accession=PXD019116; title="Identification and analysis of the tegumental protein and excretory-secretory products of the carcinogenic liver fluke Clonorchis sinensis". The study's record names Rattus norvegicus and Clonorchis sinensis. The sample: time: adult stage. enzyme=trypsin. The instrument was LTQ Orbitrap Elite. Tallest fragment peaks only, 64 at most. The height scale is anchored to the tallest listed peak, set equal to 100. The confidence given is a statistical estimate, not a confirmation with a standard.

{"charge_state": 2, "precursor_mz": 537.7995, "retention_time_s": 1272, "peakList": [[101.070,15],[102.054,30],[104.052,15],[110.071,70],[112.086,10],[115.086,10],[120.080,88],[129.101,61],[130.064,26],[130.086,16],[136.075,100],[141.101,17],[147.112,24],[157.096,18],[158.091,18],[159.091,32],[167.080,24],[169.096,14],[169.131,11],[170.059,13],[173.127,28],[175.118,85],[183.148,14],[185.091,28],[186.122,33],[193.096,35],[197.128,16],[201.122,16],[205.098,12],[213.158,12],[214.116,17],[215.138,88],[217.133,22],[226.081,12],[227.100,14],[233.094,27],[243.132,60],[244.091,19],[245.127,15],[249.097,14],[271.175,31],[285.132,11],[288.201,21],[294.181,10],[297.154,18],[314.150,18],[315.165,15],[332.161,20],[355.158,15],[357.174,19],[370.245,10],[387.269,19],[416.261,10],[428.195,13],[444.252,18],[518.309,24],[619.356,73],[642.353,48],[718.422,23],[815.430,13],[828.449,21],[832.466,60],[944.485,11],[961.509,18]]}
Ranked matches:
1. LENVTMVLR (very strong)
PTMs: none
Mass error: -5.5 ppm
Bond coverage: 8 of 8
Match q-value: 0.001
Protein's organism: Clonorchis sinensis
Precursor neutral mass: 1073.584 Da
Peak assignments: 102.05 is imm E, 104.05 is imm M, 112.09 is imm R-NH3, 158.09 is y1-NH3, 175.12 is y1, 215.14 is a2, 243.13 is b2, 271.18 is y2-NH3, 288.20 is y2, 297.15 is internal NVT-H2O, 314.15 is internal VTM-H2O, 315.17 is internal NVT, 332.16 is internal VTM, 357.17 is b3, 370.25 is y3-NH3, 387.27 is y3, 518.31 is y4, 619.36 is y5, 718.42 is y6, 832.47 is y7, 944.49 is y8-NH3, 961.51 is y8